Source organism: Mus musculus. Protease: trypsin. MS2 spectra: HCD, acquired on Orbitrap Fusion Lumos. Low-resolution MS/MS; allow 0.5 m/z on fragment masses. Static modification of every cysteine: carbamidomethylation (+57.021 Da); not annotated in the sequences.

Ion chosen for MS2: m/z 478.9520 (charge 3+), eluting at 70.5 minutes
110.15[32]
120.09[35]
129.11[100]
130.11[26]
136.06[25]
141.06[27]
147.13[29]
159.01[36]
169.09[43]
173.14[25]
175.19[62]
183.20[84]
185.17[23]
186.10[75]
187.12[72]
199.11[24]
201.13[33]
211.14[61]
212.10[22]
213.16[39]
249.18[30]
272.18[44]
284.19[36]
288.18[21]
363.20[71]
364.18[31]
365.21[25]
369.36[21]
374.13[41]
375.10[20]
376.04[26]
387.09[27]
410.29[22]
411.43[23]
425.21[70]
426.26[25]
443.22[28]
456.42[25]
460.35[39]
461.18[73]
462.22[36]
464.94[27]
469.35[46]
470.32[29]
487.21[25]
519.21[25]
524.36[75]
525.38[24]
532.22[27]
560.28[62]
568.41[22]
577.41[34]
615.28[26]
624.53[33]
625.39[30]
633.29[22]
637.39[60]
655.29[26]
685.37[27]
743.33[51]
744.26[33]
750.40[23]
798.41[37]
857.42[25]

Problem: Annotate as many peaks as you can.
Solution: 110.15 = imm. H, 175.19 = y1, 186.10 = b2, 288.18 = y2, 376.04 = y6++, 410.29 = b4-NH3, 425.21 = y3, 426.26 = y3 M+1, 456.42 = b8++, 524.36 = y4, 525.38 = y4 M+1, 637.39 = y5, 685.37 = b6, 750.40 = y6, 798.41 = b7

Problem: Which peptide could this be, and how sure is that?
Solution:
- GKIQEEILVHIR (confidence 99%)

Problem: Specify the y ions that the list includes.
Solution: y1, y2, y3, y4, y5 and y6.

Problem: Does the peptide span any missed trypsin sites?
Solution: n = 1; after K2.

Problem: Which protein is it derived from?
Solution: Enhancer of mRNA-decapping protein 4 (Edc4, Q3UJB9), residues 211 to 222.

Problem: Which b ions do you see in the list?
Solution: b2, b6, b7 and b8.